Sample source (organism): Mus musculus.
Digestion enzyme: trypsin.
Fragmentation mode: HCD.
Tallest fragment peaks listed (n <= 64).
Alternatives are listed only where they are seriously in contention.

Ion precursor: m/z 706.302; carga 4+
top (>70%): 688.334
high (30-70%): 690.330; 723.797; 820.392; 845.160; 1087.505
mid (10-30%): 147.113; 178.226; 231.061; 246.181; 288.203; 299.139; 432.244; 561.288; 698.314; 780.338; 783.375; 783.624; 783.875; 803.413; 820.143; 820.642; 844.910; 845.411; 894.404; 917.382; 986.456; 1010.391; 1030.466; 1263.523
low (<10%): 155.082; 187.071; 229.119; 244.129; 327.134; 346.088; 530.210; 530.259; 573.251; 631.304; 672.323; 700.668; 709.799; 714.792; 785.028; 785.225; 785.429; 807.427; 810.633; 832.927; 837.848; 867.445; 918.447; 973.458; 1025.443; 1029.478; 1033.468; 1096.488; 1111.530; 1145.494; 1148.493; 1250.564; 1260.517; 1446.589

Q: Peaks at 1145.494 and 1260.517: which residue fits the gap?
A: The interval measures 115.023 and matches aspartate (D), residue mass 115.027.

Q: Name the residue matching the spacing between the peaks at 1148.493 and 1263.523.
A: The match is aspartate (D): gap 115.030, residue mass 115.027.

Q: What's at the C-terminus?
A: That is lysine (K).

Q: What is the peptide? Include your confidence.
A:
1. KKEDDDGEIDDGEIDDDDLEEGEVK	near certain

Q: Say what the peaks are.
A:
* 690.330 = y6
* 723.797 = b13^2
* 1010.391 = b18^2
* 561.288 = y5
* 432.244 = y4
* 1263.523 = y11
* 803.413 = y7
* 246.181 = y2
* 917.382 = b8
* 780.338 = b14^2
* 147.113 = y1
* 1030.466 = b9
* 1148.493 = y10
* 672.323 = y6-H2O
* 1260.517 = b11
* 837.848 = b15^2
* 1446.589 = b13
* 714.792 = b13-H2O^2
* 918.447 = y8
* 1033.468 = y9
* 346.088 = internal-DDD
* 1145.494 = b10
* 573.251 = b10^2